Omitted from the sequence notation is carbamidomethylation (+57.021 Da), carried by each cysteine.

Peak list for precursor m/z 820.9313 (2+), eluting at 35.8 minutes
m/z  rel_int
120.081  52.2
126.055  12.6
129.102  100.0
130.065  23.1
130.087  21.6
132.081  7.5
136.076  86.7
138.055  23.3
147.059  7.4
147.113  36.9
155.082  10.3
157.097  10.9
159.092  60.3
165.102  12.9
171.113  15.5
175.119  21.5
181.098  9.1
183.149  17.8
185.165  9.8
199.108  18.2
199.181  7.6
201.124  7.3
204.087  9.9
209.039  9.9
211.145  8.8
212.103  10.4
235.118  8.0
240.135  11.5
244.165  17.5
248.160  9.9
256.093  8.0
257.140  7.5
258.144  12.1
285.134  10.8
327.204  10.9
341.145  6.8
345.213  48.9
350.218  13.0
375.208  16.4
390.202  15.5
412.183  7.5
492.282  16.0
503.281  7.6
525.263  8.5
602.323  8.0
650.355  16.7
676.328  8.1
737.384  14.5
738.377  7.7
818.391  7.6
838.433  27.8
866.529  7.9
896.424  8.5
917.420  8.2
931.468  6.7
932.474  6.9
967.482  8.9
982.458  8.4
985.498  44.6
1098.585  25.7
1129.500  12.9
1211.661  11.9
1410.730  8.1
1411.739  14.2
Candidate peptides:
1. GVGSELLFTSGTFPTK (confident)
Modified residues: none
Elemental formula: C75H117N17O24
Theoretical neutral mass: 1639.8457 Da
Mass error: +1.4 ppm
Intensity explained: 47%
Bonds covered: 11 of 15
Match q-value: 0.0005
Stretches of unproven order: G1-V2, G3-E5, G11-T12
Fragment ions: 120.081 = imm. F, 129.102 = a2, 130.087 = y1-NH3, 147.113 = y1, 157.097 = b2, 171.113 = int(PT-CO), 181.098 = int(PT-H2O), 199.108 = int(PT), 248.160 = y2, 327.204 = y3-H2O, 345.213 = y3, 412.183 = b5-H2O, 492.282 = y4, 525.263 = b6-H2O, 650.355 = y6, 737.384 = y7, 838.433 = y8, 967.482 = y9-H2O, 985.498 = y9, 1098.585 = y10, 1211.661 = y11, 1410.730 = y13-NH3

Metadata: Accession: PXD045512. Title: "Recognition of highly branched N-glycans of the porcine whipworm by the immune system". Sample source (organism): Trichuris suis. The enzyme used for digestion was trypsin. Analysis was carried out on Q Exactive.